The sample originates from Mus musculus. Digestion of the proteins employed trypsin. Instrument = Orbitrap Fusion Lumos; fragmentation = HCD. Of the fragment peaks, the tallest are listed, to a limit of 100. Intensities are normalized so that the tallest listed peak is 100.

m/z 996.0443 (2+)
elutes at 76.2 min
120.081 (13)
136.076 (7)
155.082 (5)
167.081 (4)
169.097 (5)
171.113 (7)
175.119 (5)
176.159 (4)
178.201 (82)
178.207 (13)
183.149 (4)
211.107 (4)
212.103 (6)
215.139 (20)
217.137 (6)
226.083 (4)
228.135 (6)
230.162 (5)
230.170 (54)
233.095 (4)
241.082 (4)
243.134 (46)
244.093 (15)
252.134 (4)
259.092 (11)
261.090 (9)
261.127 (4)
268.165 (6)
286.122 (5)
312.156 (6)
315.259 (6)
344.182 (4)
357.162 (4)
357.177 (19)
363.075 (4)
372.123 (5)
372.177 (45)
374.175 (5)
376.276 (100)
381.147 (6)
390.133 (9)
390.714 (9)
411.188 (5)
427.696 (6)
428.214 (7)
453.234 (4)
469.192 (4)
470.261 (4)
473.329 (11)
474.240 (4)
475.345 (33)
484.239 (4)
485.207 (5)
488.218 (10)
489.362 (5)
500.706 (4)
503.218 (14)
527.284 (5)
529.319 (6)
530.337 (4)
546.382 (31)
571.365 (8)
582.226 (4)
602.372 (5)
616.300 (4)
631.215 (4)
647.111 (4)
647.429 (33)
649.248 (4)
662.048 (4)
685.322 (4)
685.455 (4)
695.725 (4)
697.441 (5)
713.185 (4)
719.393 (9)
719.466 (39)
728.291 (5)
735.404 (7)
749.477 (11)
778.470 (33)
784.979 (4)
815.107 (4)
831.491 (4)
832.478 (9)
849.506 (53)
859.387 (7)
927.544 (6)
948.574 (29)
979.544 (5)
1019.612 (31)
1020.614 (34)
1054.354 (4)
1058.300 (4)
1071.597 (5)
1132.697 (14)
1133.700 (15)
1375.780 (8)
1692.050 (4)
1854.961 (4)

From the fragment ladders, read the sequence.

From precursor m/z 996.0443 and charge 2+, the neutral mass comes to 1990.074 Da.

The y series goes from the C-terminus, and its starting value is water plus a proton (19.018):
y1 376.276: +357.258 = K(+229.16)
y2 475.345: +99.069 = V
y3 546.382: +71.037 = A
y4 647.429: +101.047 = T
y5 778.470: +131.041 = M
y6 849.506: +71.036 = A
y7 948.574: +99.068 = V
y8 1019.612: +71.038 = A
y9 1132.697: +113.085 = L/I
y11 1375.780: +243.083 = a gap that may be D + Q, or E + N, or G + W (this step gives no order)
MH+ minus the last y ion: 615.30 = an open gap

Start at 1.007 (a proton) and follow the b series from the N-terminus:
b2 243.134: +242.127 = a gap that may be E + L/I (this step gives no order)
b3 372.177: +129.043 = E
b4 503.218: +131.041 = M
b5 616.300: +113.082 = L/I
b7 859.387: +243.087 = a gap that may be D + Q, or E + N, or G + W (this step gives no order)

Together the steps give [gap 242.127]EML[gap 243.087]LAVAMTAVK(+229.16), with each open stretch written as its mass. Any L could be I.

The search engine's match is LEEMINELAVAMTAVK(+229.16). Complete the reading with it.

242.127 Da is LE, whose residues add up to 242.127.
243.087 Da is NE, whose residues add up to 243.086.
The peptide's calculated mass is 1990.068 Da.

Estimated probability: 99%
Annotation: [(171.113, "int. AV"), (215.139, "a2"), (226.083, "int. NE-18"), (228.135, "int. IN"), (230.170, "tag ion"), (233.095, "int. MT"), (241.082, "int. EE-18"), (243.134, "b2"), (244.093, "int. NE"), (259.092, "int. EE"), (261.090, "int. EM"), (344.182, "a3"), (357.177, "int. INE"), (372.123, "int. EEM-18"), (372.177, "b3"), (374.175, "int. EMI"), (376.276, "y1"), (390.133, "int. EEM"), (428.214, "int. NELA"), (470.261, "int. INEL"), (475.345, "y2"), (485.207, "b4-18"), (488.218, "int. EMIN"), (503.218, "b4"), (546.382, "y3"), (616.300, "b5"), (647.429, "y4"), (778.470, "y5"), (831.491, "y6-18"), (832.478, "y6-17"), (849.506, "y6"), (859.387, "b7"), (948.574, "y7"), (1019.612, "y8"), (1020.614, "y8 13C"), (1132.697, "y9"), (1133.700, "y9 13C"), (1375.780, "y11")]